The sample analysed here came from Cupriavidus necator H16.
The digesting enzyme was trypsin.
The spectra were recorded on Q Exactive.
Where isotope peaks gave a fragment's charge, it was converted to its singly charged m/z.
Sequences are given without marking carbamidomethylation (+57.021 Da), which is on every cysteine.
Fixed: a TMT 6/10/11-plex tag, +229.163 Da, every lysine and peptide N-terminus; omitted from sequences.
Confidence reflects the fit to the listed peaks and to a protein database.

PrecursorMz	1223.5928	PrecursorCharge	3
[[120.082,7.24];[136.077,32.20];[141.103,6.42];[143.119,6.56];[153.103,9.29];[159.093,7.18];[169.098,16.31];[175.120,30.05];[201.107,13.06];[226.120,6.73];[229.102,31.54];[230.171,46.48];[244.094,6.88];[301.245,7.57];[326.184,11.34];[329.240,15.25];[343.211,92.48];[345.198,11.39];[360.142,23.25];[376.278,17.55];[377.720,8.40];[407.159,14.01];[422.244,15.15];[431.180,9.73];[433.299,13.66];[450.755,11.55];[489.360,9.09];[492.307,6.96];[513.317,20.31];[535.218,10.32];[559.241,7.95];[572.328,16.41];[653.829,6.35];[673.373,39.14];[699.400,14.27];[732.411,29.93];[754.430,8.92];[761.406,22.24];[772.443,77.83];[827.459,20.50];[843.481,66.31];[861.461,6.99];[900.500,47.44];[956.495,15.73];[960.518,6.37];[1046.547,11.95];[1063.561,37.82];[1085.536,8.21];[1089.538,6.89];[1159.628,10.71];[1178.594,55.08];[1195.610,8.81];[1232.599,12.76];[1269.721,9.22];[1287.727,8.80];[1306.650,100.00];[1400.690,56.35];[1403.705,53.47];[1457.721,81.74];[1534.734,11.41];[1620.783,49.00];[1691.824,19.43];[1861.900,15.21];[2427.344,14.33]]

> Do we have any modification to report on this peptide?
No, there is none to report.

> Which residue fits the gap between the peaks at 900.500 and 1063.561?
The residue matching the gap of 163.061 is tyrosine (Y), residue mass 163.063.

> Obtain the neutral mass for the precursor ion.
The calculation (m/z − 1.00728) × 3 returns 3667.757 Da.

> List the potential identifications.
#1 DGGLTVAGYDQPMMAAGIAYGPAFEEQWGIPAR - confident, 99%

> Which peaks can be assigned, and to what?
120.082: imm(F), 136.077: imm(Y), 141.103: int PA-CO, 159.093: imm(W), 169.098: int PA, 175.120: y1, 201.107: int PM-CO, 226.120: int QP, 229.102: int PM, 230.171: cleaved tag, 244.094: int DQ, 326.184: y3-NH3, 343.211: y3, 345.198: b1, 360.142: int PMM, 407.159: int YDQ, 431.180: int PMMA, 513.317: y5, 559.241: int PMMAAG, 572.328: b4, 673.373: b5, 699.400: y6, 754.430: b6-H2O, 772.443: b6, 827.459: y7, 843.481: b7, 900.500: b8, 956.495: y8, 1063.561: b9, 1085.536: y9, 1178.594: b10, 1232.599: y10, 1306.650: b11, 1400.690: y12, 1403.705: b12, 1457.721: y13, 1534.734: b13, 1620.783: y14, 1691.824: y15

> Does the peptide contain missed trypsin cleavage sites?
Count: 0.

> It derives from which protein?
Phenylalanine--tRNA ligase beta subunit (pheT, Q0KBY8), residues 593 to 625.

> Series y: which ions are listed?
y1, y3, y5, y6, y7, y8, y9, y10, y12, y13, y14 and y15.